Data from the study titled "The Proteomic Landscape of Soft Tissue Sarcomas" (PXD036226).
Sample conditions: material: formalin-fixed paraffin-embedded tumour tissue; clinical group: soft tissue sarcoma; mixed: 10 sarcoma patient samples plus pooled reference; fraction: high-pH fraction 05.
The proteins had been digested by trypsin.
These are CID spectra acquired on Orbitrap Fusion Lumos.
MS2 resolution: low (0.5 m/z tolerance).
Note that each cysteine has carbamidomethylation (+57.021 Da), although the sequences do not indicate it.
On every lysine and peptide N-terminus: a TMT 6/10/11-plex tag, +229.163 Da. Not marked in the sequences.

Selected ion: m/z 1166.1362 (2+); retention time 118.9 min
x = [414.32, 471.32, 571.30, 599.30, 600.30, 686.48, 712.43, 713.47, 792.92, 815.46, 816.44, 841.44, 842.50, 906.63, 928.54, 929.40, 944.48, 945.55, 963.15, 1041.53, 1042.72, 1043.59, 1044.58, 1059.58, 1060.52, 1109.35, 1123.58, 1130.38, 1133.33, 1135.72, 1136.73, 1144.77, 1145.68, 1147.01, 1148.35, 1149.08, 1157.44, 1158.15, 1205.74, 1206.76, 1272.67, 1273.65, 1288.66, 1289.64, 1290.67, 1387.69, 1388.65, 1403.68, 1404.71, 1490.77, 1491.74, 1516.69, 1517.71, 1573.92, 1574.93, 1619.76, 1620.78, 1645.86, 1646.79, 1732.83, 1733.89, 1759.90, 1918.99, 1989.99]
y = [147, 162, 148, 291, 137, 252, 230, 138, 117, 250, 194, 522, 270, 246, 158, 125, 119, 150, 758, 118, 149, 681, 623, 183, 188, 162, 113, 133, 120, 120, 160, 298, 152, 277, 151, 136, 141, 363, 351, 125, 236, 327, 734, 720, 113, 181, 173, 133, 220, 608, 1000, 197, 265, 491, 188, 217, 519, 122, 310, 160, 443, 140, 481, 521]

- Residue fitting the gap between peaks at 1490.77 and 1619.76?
  The two peaks differ by 128.99; this matches glutamate (E), residue mass 129.04.

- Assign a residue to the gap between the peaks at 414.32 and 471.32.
  For a gap of 57.00, the match is glycine (G), with residue mass 57.02.

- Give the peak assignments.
  m/z 686.48: y6+
m/z 815.46: y7+
m/z 944.48: y8+
m/z 1043.59: y9+
m/z 1272.67: y11+
m/z 1403.68: y12+
m/z 1490.77: y13+
m/z 1619.76: y14+
m/z 1732.83: y15+
m/z 414.32: b2+
m/z 471.32: b3+
m/z 599.30: b4+
m/z 712.43: b5+
m/z 841.44: b6+
m/z 928.54: b7+
m/z 1059.58: b8+
m/z 1288.66: b10+
m/z 1387.69: b11+
m/z 1516.69: b12+
m/z 1645.86: b13+
m/z 1041.53: b8-H2O+
m/z 600.30: b4+ M+1
m/z 713.47: b5+ M+1
m/z 842.50: b6+ M+1
m/z 1289.64: b10+ M+1
m/z 1388.65: b11+ M+1

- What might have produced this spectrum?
  1. LAGQLESMNDVEELTALLR - very high, 99%

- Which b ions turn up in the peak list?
  b2, b3, b4, b5, b6, b7, b8, b10, b11, b12 and b13.